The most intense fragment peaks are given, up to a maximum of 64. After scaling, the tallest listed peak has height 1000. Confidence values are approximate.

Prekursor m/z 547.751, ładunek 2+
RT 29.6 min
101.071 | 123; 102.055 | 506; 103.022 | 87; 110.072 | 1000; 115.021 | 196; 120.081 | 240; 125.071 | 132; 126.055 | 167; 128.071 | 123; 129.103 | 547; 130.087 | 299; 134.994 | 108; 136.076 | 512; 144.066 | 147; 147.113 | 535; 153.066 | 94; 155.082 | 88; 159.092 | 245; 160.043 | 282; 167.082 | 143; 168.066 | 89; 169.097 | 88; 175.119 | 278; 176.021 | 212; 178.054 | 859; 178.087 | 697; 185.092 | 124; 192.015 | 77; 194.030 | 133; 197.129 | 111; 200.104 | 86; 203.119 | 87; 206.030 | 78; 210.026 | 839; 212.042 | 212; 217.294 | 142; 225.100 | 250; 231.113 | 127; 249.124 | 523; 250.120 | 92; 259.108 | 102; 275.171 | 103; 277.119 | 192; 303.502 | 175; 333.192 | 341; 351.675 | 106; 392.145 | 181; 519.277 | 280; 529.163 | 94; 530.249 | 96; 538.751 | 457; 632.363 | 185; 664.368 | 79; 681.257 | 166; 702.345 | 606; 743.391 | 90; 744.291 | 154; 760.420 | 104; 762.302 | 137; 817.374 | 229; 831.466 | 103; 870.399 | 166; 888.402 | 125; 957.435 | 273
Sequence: HSGYTSEWK
Conf.: fairly high
Formula: C49H67N13O16; Intensity explained: 36%; Backbone bonds with an ion: 4 of 8; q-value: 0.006; Order not fixed by the main ion series: G3-E7
Peak labels:
101.071 | 123 ?; 102.055 | 506 imm(E); 103.022 | 87 ?; 110.072 | 1000 imm(H); 115.021 | 196 ?; 120.081 | 240 ?; 125.071 | 132 ?; 126.055 | 167 ?; 128.071 | 123 ?; 129.103 | 547 y1-H2O; 130.087 | 299 y1-NH3; 134.994 | 108 ?; 136.076 | 512 imm(Y); 144.066 | 147 ?; 147.113 | 535 y1; 153.066 | 94 ?; 155.082 | 88 ?; 159.092 | 245 imm(W); 160.043 | 282 ?; 167.082 | 143 ?; 168.066 | 89 ?; 169.097 | 88 ?; 175.119 | 278 ?; 176.021 | 212 ?; 178.054 | 859 ?; 178.087 | 697 ?; 185.092 | 124 ?; 192.015 | 77 ?; 194.030 | 133 ?; 197.129 | 111 ?; 200.104 | 86 ?; 203.119 | 87 ?; 206.030 | 78 ?; 210.026 | 839 ?; 212.042 | 212 ?; 217.294 | 142 ?; 225.100 | 250 b2; 231.113 | 127 ?; 249.124 | 523 ?; 250.120 | 92 ?; 259.108 | 102 ?; 275.171 | 103 ?; 277.119 | 192 ?; 303.502 | 175 ?; 333.192 | 341 y2; 351.675 | 106 ?; 392.145 | 181 ?; 519.277 | 280 ?; 529.163 | 94 ?; 530.249 | 96 ?; 538.751 | 457 p-H2O++; 632.363 | 185 ?; 664.368 | 79 ?; 681.257 | 166 ?; 702.345 | 606 ?; 743.391 | 90 ?; 744.291 | 154 b7-H2O; 760.420 | 104 ?; 762.302 | 137 b7; 817.374 | 229 ?; 831.466 | 103 ?; 870.399 | 166 y7; 888.402 | 125 ?; 957.435 | 273 y8
Further peaks fit a co-eluting peptide: AHDENNEAQIGDTVK (3+), giving 519.277 -> y5, 632.363 -> y6, 681.257 -> b6, 760.420 -> y7

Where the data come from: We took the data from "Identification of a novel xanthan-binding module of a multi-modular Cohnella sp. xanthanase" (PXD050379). Sample organism: Cohnella sp. Experimental condition: strain: 56 VKM B-36720; genome: JAZDQE000000000; material: culture supernatant (secretome); extract: in-gel tryptic digest. Proteins were proteolysed with trypsin. Instrument = Q Exactive HF; fragmentation = HCD.